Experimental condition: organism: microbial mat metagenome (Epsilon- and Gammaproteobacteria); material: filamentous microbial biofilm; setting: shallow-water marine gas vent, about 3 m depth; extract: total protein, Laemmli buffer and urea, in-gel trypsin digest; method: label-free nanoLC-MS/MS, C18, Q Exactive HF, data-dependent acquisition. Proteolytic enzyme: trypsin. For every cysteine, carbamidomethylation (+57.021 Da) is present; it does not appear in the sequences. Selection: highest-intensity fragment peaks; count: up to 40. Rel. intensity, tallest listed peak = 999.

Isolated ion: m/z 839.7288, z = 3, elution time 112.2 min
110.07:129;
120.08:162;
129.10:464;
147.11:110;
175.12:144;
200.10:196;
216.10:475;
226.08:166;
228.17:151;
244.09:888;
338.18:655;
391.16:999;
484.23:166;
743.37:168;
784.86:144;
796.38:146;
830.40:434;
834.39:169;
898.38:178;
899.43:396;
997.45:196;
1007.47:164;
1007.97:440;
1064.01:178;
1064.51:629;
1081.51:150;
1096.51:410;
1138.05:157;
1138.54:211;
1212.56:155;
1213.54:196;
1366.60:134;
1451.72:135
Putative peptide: NEFLTDTKGEGIMNHSYLEYR
Posterior probability: 99%
Alternative assignments: none in contention
PTMs: none | Molecular formula: C110H165N29O37S | Calculated monoisotopic mass: 2516.1642 Da | Precursor mass error: +0.2 ppm | Intensity explained: 57% | Bonds covered: 11 of 20 | Neutral mass: 2516.165 Da
Annotation: 391.16 b3, 244.09 b2, 338.18 y2, 216.10 a2, 830.40 y6, 899.43 y15²⁺, 1064.01 y18²⁺, 743.37 y5, 484.23 y7²⁺, 226.08 b2-H2O, 1007.47 y17²⁺, 120.08 imm F, 1081.51 y8, 175.12 y1, 784.86 y13²⁺, 110.07 imm H